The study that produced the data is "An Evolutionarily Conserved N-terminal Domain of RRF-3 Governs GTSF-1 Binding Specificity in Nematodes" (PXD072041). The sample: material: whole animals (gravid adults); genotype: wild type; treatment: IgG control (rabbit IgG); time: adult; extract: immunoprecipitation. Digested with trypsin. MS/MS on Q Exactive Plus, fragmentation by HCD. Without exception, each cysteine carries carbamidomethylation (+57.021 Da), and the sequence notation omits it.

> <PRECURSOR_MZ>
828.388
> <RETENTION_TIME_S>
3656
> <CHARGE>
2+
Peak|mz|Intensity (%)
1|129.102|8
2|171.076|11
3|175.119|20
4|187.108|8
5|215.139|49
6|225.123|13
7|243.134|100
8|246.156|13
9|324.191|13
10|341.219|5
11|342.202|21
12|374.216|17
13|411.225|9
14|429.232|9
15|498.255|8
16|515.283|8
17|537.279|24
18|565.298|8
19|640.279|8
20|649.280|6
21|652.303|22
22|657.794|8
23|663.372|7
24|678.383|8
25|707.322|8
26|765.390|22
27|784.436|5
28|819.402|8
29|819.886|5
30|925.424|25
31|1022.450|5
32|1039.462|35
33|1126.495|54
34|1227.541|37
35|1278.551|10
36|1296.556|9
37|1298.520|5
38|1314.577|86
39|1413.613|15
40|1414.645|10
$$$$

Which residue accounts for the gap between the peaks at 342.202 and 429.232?
Taking the difference yields 87.030, in agreement with serine (S), residue mass 87.032.

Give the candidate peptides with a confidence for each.
1. ELVSTSNCLDYQAR | 0.99

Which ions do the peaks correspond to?
175.119: y1, 187.108: int. VS, 215.139: a2, 225.123: b2-H2O, 243.134: b2, 246.156: y2, 324.191: b3-H2O, 342.202: b3, 374.216: y3, 411.225: b4-H2O, 429.232: b4, 537.279: y4, 649.280: y11-NH3++, 652.303: y5, 657.794: y11++, 707.322: y12++, 765.390: y6, 925.424: y7, 1039.462: y8, 1126.495: y9, 1227.541: y10, 1296.556: y11-H2O, 1314.577: y11

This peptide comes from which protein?
serine--tRNA ligase (WBGene00277652, A0A2A6BE67, Pristionchus pacificus), residues 397 to 410.

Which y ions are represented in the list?
y1, y2, y3, y4, y5, y6, y7, y8, y9, y10, y11 and y12.

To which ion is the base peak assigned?
The peak at m/z 243.134 is the ion b2, which here means the first 2 residues (EL), charge 1+.

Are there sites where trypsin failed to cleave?
None.